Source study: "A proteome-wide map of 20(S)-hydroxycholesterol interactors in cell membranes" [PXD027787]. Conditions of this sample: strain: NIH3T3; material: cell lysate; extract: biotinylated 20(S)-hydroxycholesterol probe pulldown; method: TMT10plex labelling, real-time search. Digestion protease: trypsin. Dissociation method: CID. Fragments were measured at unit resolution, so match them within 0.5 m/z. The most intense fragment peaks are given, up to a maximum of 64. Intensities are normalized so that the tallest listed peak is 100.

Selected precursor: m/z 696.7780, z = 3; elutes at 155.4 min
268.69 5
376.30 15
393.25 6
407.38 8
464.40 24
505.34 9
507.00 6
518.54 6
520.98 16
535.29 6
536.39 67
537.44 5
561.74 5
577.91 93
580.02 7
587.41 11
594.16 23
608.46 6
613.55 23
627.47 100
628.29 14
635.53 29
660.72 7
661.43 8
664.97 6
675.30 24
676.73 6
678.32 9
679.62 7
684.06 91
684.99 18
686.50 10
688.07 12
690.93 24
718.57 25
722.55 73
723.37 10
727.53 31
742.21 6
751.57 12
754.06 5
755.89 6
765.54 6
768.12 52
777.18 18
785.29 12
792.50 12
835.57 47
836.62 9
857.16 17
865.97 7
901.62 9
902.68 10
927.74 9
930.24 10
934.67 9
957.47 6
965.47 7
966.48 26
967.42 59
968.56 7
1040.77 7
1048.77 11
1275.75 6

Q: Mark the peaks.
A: 376.30 = y1; 536.39 = y2; 268.69 = y2++; 635.53 = y3; 722.55 = y4; 835.57 = y5; 934.67 = y6; 1048.77 = y7; 1275.75 = y9; 751.57 = y11++; 587.41 = b1; 407.38 = b3++; 927.74 = b4; 464.40 = b4++; 1040.77 = b5; 520.98 = b5++; 577.91 = b6++; 627.47 = b7++; 684.06 = b8++; 727.53 = b9++; 777.18 = b10++; 857.16 = b11++; 675.30 = b8-H2O++; 718.57 = b9-H2O++; 768.12 = b10-H2O++; 690.93 = precursor-H2O+++; 537.44 = y2 isotope; 723.37 = y4 isotope; 836.62 = y5 isotope

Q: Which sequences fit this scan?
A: (+229.16)-K(+229.16)LININVLSVC(+57.02)K(+229.16) [99%]

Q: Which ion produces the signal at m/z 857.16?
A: Peak at m/z 857.16, assigned b11++: the first 11 residues (KLININVLSVC), charge 2+.

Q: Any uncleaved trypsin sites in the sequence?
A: 1 altogether: after K1.